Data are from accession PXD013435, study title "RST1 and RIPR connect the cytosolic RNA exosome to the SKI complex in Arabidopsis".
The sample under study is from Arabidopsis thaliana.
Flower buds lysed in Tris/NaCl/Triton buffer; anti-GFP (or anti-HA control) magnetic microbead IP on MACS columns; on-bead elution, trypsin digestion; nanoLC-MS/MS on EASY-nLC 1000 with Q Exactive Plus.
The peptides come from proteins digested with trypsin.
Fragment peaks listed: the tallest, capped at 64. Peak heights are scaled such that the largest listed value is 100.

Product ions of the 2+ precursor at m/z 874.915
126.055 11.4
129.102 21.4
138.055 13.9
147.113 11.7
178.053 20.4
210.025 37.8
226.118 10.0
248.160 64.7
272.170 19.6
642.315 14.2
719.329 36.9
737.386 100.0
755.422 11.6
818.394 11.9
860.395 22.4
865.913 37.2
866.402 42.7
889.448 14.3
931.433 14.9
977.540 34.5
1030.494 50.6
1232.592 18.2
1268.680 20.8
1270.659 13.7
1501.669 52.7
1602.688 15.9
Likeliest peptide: C(cam)DLRDSIAVNNQDTK
Match probability: 0.90
Chemical formula: C69H117N23O28S
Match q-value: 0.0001
Precursor neutral mass: 1747.815 Da
Order taken from the database: C1-D2, L3-I7, N10-D13
Peak annotations: 129.10 y1-H2O | 147.11 y1 | 248.16 y2 | 719.33 y6 | 737.39 y13^2+ | 818.39 y7 | 860.40 b7 | 865.91 parent-H2O^2+ | 866.40 parent-NH3^2+ | 889.45 y8 | 931.43 b8 | 1030.49 b9 | 1501.67 b13 | 1602.69 b14